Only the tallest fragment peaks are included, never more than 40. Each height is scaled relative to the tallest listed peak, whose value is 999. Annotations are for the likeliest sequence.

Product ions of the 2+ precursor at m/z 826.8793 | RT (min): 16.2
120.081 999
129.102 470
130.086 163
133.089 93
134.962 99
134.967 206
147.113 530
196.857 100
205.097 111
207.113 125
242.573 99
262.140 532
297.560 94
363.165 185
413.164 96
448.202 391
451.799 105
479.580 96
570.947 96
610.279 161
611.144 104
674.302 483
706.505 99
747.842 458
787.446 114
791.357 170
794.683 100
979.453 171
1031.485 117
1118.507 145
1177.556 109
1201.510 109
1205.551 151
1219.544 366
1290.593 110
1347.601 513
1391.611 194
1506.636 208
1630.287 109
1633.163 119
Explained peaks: 147.11 = y1; 262.14 = y2; 448.20 = y4; 674.30 = y6; 1031.49 = y9; 1118.51 = y10; 1219.54 = y11; 610.28 = y11^2; 1290.59 = y12; 1347.60 = y13; 747.84 = y14^2; 791.36 = y15^2; 363.17 = b4; 979.45 = b10; 1205.55 = b12; 1391.61 = b14; 1506.64 = b15; 129.10 = y1-H2O; 130.09 = y1-NH3; 1177.56 = a12; 205.10 = int FG; 413.16 = int PEGE; 120.08 = imm. F
Interpretation: ASFGATSSRNPEGEDK
ID confidence: confident, 99%
Formula: C67H105N21O28; Monoisotopic mass: 1651.7438 Da; Matched intensity: 79%; Protein: Protein-glutamine gamma-glutamyltransferase E (Tgm3, Q08189); Position in protein: 464-479; Taxon: Mus musculus; Peptide ends: one end was not made by the enzyme

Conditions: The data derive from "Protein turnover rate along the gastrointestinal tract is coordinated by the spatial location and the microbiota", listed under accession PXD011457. The sample was sourced from Mus musculus. Sample details: treatment: germ-free. The proteins underwent trypsin digestion. The fragmentation method was HCD.